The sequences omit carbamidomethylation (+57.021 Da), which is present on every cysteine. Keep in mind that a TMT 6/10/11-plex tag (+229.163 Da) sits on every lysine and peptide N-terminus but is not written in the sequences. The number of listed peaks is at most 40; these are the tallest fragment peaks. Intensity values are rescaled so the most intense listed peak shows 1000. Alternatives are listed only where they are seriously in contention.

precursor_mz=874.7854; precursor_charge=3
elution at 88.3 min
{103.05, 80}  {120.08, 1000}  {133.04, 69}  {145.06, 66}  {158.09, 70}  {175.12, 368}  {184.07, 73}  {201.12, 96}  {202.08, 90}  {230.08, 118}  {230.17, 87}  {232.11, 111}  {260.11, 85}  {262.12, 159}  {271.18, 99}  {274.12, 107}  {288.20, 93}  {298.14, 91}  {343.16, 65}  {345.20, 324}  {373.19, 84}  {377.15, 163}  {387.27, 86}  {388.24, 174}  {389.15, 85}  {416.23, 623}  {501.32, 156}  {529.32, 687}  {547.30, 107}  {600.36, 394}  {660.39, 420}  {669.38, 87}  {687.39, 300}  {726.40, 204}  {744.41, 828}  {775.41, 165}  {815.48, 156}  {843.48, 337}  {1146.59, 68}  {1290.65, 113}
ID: DAIASGVFNDLGSGSNIDLCVIR
Posterior probability: 99%
Modified residues: only the fixed ones
Calculated mass: 2621.3322 Da
Precursor mass error: +0.8 ppm
Intensity explained: 97%
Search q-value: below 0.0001
Source protein: Proteasome subunit beta (Prosbeta2, Q9VUJ1)
Location: 196-218
Measured neutral mass: 2621.334 Da
Order not fixed by the main ion series: F8-L11, G12-S13, G14-I17
Assignments: 120.08 = immonium F, 133.04 = immonium C(cam), 145.06 = SG internal, 158.09 = y1-NH3, 175.12 = y1, 184.07 = SN-H2O internal, 202.08 = SN internal, 230.08 = ND internal, 230.17 = tag ion, 232.11 = CV-CO internal, 260.11 = CV internal, 262.12 = FN internal, 271.18 = y2-NH3, 274.12 = LC internal, 288.20 = y2, 343.16 = NDL internal, 345.20 = b1, 373.19 = LCV internal, 377.15 = FND internal, 387.27 = y3, 388.24 = a2, 389.15 = DLC internal, 416.23 = b2, 501.32 = a3, 529.32 = b3, 547.30 = y4, 600.36 = b4, 660.39 = y5, 669.38 = b5-H2O, 687.39 = b5, 726.40 = b6-H2O, 744.41 = b6, 775.41 = y6, 815.48 = a7, 843.48 = b7, 1146.59 = y10, 1290.65 = y12

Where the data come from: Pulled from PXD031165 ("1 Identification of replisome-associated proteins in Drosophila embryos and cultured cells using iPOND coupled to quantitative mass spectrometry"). Sample organism: Drosophila melanogaster. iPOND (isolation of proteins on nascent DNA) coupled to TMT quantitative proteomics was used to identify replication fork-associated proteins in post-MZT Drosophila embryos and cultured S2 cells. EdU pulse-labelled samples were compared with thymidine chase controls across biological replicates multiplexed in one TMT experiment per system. The sample: material: whole embryos; time: 3-5 h after egg laying (post-MZT); extract: iPOND streptavidin pull-down of EdU-labelled nascent chromatin; multiplexed conditions: EdU pulse and thymidine chase replicates. Digestion of the proteins employed trypsin. Tandem mass spectra were obtained by HCD.